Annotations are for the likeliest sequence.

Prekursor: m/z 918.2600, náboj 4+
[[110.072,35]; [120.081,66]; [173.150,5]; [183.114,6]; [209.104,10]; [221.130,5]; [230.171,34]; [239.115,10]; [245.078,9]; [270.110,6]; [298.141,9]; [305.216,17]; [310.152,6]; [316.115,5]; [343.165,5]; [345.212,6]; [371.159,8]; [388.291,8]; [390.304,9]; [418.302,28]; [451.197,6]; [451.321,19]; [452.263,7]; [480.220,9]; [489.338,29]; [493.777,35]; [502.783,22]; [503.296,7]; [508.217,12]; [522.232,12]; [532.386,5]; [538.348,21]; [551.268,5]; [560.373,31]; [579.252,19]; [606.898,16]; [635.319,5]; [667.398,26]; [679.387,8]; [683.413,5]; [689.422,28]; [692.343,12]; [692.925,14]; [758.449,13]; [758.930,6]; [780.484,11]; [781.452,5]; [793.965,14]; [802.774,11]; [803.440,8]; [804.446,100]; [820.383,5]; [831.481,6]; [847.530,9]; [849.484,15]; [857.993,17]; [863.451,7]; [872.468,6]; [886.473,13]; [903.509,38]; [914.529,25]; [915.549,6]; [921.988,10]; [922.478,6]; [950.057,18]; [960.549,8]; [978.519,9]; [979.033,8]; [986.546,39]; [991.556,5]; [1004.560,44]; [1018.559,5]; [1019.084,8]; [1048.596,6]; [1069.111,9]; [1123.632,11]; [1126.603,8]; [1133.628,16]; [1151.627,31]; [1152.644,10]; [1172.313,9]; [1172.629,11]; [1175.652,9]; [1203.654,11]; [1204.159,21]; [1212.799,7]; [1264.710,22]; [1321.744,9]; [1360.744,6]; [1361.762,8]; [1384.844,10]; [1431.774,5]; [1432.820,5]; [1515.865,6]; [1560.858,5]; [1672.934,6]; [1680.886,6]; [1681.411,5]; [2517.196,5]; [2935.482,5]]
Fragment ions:
451.32	y1+ +K[+304.2071]
538.35	y2+ +S
667.40	y3+ +E
780.48	y4+ +I
1212.80	y5+ +K[+304.2071]
606.90	y5++
1384.84	y7+ +GD
692.93	y7++
1515.87	y8+ +M
758.45	y8++
793.97	y9++ +A
857.99	y10++ +Q
914.53	y11++ +I
950.06	y12++ +A
1018.56	y13++ +H
679.39	y13+++
1069.11	y14++ +T
1126.60	y15++ +D
1203.65	y17++ +GP
802.77	y17+++
418.30	b1+ +[+304.2071]-L
489.34	b2+ +A
560.37	b3+ +A
689.42	b4+ +E
804.45	b5+ +D
903.51	b6+ +V
1004.56	b7+ +T
1151.63	b8+ +F
1264.71	b9+ +I
1321.74	b10+ +G
886.47	b14++
921.99	b15++ +A
978.52	b16++ +I
849.48	y10-NH3++
986.55	b7-H2O+
1133.63	b8-H2O+
390.30	a1+
532.39	a3+
1123.63	a8+
209.10	int HA
239.12	int TH
245.08	int ED
270.11	int GPD
310.15	int THA
316.12	int AED
371.16	int GPDT
451.20	int PDTH
522.23	int PDTHA
635.32	int PDTHAI
110.07	immonium H
120.08	immonium F
305.22	intact tag
1204.16	y17++ isotope
Peptide: [+304.2071]-LAAEDVTFIGPDTHAIQAMGDK[+304.2071]IESK[+304.2071]
Assignment confidence: 99%
Molecular formula: C144[13C]21H268N34[15N]6O50S
Calculated mass: 3668.9905 Da
Precursor error: +5.5 ppm
Explained intensity: 71%
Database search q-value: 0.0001
Measured neutral mass: 3669.011 Da
Order not shown by the fragments: G20-D21

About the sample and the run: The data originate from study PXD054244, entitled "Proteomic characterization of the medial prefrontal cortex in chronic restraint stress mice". Species of origin: Mus musculus. Recorded for this sample: material: medial prefrontal cortex. The protein sample was treated with trypsin for digestion. What were the spectra measured on? Orbitrap Fusion Lumos.